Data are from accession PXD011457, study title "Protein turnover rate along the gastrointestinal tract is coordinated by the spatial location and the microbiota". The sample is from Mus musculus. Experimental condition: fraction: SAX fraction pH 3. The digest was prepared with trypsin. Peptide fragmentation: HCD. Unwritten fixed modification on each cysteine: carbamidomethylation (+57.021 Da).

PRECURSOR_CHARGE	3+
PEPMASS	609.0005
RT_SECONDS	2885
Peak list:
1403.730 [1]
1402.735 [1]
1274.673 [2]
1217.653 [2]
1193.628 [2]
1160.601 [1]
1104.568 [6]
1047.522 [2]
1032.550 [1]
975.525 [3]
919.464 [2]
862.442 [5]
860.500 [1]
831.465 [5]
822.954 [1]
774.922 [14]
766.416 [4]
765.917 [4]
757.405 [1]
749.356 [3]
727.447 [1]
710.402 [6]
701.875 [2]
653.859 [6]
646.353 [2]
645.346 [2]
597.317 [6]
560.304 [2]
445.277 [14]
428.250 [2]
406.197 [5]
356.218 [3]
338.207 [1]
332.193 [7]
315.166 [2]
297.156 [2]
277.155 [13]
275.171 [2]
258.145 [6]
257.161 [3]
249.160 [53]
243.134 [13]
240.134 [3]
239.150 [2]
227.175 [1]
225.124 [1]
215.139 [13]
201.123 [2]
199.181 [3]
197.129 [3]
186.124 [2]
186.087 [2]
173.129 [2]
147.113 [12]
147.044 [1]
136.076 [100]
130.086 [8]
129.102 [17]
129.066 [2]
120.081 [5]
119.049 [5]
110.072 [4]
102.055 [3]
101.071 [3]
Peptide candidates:
- YLELLGYRKEDLGQK (0.99)
PTMs: none
Formula: C83H133N21O25
Calculated monoisotopic mass: 1823.9781 Da
Mass error: +0.8 ppm
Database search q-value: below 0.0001
Source protein: Protein transport protein Sec31A (Sec31a, Q3UPL0)
Position in protein: 488-502
What each peak is: 147.113 = y1, 275.171 = y2, 332.193 = y3, 445.277 = y4, 560.304 = y5, 1193.628 = y10, 597.317 = y10(2+), 653.859 = y11(2+), 710.402 = y12(2+), 774.922 = y13(2+), 831.465 = y14(2+), 277.155 = b2, 406.197 = b3, 129.102 = y1-H2O, 130.086 = y1-NH3, 257.161 = y2-H2O, 258.145 = y2-NH3, 315.166 = y3-NH3, 428.250 = y4-NH3, 645.346 = y11-NH3(2+), 765.917 = y13-H2O(2+), 766.416 = y13-NH3(2+), 822.954 = y14-NH3(2+), 249.160 = a2, 186.087 = internal GQ, 199.181 = internal LL-CO, 215.139 = internal LE-CO, 225.124 = internal LE-H2O, 227.175 = internal LL, 243.134 = internal LE, 338.207 = internal LEL-H2O, 356.218 = internal LEL, 101.071 = immonium Q, 102.055 = immonium E, 136.076 = immonium Y